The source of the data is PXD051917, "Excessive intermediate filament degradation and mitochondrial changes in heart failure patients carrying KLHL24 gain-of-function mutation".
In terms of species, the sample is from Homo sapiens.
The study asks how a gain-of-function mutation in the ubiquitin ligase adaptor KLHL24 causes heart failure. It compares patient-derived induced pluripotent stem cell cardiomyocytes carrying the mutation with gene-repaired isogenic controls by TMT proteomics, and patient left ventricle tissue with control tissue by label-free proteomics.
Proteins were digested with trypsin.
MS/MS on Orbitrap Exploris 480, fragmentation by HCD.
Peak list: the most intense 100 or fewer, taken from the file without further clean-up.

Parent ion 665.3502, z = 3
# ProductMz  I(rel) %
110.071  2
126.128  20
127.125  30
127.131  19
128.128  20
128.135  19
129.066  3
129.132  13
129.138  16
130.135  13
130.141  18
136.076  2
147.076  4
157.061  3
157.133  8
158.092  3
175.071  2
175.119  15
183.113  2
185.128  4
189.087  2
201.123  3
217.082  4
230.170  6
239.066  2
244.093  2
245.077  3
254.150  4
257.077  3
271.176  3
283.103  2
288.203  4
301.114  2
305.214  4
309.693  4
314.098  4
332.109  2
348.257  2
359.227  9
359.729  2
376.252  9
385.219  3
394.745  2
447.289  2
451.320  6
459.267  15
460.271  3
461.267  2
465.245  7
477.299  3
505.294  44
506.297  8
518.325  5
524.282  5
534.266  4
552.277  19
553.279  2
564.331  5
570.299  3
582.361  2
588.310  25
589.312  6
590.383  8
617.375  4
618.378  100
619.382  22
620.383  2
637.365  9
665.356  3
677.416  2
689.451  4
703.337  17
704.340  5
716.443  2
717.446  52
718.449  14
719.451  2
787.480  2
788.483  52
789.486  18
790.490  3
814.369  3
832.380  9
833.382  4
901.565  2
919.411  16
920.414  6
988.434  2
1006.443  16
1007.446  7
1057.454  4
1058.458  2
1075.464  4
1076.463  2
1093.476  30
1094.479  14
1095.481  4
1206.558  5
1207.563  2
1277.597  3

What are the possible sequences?
[TMTpro]-AELVAISSSEDEGNLR (very high)

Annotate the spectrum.
- 618.378: b3
- 717.446: b4
- 788.483: b5
- 505.294: b2
- 1093.476: y10
- 127.125: reporter ion
- 588.310: y5
- 619.382: b3 M+1
- 126.128: reporter ion
- 128.128: reporter ion
- 128.135: reporter ion
- 127.131: reporter ion
- 130.141: reporter ion
- 789.486: b5 M+1
- 703.337: y6
- 1006.443: y9
- 129.138: reporter ion
- 919.411: y8
- 175.119: y1
- 459.267: y4
- 1094.479: y10 M+1
- 718.449: b4 M+1
- 130.135: reporter ion
- 129.132: reporter ion
- 376.252: b1
- 832.380: y7
- 157.133: AI-CO internal
- 506.297: b2 M+1
- 590.383: a3
- 1007.446: y9 M+1
- 589.312: y5 M+1
- 920.414: y8 M+1
- 704.340: y6 M+1
- 1206.558: y11
- 314.098: SED-H2O internal
- 185.128: AI internal
- 689.451: a4
- 1075.464: y10-H2O
- 288.203: y2
- 147.076: SS-CO internal
- 305.214: whole tag
- 217.082: SE internal
- 1095.481: y10 M+2
- 833.382: y7 M+1
- 570.299: y5-H2O
- 1277.597: y12
- 201.123: IS internal
- 460.271: y4 M+1
- 814.369: y7-H2O
- 477.299: a2
- 158.092: y1-NH3
- 157.061: SS-H2O internal
- 271.176: y2-NH3
- 790.490: b5 M+2
- 245.077: ED internal
- 385.219: y3-NH3
- 1076.463: y10-H2O M+1
- 189.087: SE-CO internal
- 332.109: SED internal
- 1207.563: y11 M+1
- 901.565: b6
- 183.113: IS-H2O internal
- 620.383: b3 M+2
- 988.434: y9-H2O
- 283.103: EGN-H2O internal
- 719.451: b4 M+2
- 175.071: SS internal
- 301.114: EGN internal
- 348.257: a1

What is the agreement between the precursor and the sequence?
Error 0.0 ppm vs. calculated m/z 665.3502.

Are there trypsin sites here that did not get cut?
Missed sites: 0.

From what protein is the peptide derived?
Microtubule-actin cross-linking factor 1, isoforms 1/2/3/4/5 (MACF1, Q9UPN3), residues 572 to 587.